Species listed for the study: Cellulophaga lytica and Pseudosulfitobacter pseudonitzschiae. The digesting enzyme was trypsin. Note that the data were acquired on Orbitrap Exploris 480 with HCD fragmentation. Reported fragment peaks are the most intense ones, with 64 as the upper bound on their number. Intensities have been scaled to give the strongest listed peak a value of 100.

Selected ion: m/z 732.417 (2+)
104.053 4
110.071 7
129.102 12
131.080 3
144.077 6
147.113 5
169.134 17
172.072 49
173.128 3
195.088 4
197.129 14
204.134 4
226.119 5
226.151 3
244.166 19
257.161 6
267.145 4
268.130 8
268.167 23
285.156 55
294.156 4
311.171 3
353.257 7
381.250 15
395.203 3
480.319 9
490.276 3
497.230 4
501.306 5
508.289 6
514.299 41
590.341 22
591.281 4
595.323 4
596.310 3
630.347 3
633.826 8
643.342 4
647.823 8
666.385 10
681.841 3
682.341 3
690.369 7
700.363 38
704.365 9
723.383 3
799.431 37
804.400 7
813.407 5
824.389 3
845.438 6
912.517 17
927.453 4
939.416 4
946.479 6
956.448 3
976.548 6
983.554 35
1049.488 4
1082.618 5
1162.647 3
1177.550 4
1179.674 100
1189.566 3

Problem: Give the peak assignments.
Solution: 147.113: y1, 204.134: y2, 514.299: y5, 643.342: y6, 700.363: y7, 799.431: y8, 912.517: y9, 983.554: y10, 1082.618: y11, 1179.674: y12, 590.341: y12^2+, 172.072: b2, 285.156: b3, 129.102: y1-H2O, 1162.647: y12-NH3, 666.385: y14-H2O^2+, 267.145: b3-H2O, 268.130: b3-NH3, 144.077: a2, 257.161: a3, 169.134: int(PV-CO), 197.129: int(PV), 268.167: int(GIP), 311.171: int(PNV), 381.250: int(IPVA), 480.319: int(PVAIV)

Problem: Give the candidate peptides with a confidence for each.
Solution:
1) NGIPVAIVGEPNVGK, probability 0.99

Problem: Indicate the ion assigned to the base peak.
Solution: m/z 1179.674 is identified as y12, representing the last 12 residues (PVAIVGEPNVGK), charge 1+.